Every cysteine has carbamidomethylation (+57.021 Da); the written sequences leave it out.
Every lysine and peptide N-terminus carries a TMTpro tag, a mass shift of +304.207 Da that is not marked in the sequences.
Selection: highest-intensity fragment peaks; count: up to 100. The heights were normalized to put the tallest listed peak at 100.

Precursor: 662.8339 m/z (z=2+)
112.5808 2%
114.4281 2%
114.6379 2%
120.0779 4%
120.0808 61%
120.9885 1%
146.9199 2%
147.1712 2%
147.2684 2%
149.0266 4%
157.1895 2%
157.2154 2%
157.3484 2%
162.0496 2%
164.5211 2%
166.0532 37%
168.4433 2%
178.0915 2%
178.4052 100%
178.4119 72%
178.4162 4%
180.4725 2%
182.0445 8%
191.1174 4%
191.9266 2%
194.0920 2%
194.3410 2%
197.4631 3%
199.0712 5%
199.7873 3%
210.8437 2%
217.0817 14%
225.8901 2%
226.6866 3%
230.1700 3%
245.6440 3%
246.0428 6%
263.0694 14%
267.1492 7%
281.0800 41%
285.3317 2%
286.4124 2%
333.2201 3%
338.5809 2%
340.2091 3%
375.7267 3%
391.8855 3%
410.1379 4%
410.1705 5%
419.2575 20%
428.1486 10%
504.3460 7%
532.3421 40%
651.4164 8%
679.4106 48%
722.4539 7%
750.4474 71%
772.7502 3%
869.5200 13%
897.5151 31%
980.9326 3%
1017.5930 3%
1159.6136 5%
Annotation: 120.0808 imm F | 166.0532 y1 | 217.0817 y2-CH4SO | 263.0694 y2-H2O | 281.0800 y2 | 410.1379 y3-H2O | 410.1705 int. FFD | 419.2575 b1 | 428.1486 y3 | 504.3460 a2 | 532.3421 b2 | 651.4164 a3 | 679.4106 b3 | 722.4539 a4 | 750.4474 b4 | 869.5200 a5 | 897.5151 b5 | 1159.6136 b7
Shortlist:
1. NLFAFFDM(ox) [confident, 99%]
Chemical formula: C57[13C]7H90N10[15N]2O16S
Theoretical neutral mass: 1323.6494 Da
Precursor error: +2.9 ppm
Matched intensity: 59%
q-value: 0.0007
Source protein: Aspartate aminotransferase, mitochondrial (GOT2, P00505)
Taxon: Homo sapiens
Residues the ladder does not order: none

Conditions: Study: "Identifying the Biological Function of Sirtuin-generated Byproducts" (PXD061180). The specimen is from Homo sapiens. The study asks whether O-acetyl-ADP-ribose, a byproduct of sirtuin deacetylation, and related metabolites bind proteins. HCT116 cell lysates were treated with water or each metabolite, heated over a temperature gradient, and the soluble proteome was quantified in one TMTpro multiplex using a proteome integral solubility (PISA) assay. The runs are basic reversed-phase fractions of that single multiplex. Conditions of this sample: strain: HCT116; material: cell lysate; extract: soluble fraction after 48-58 °C heat gradient; multiplexed treatments: water control, O-acetyl-ADP-ribose, ADP-ribose, nicotinamide, NAD, AMP (1 mM each). Enzyme used for proteolysis: trypsin. Fragmentation: HCD; instrument: Orbitrap Fusion Lumos.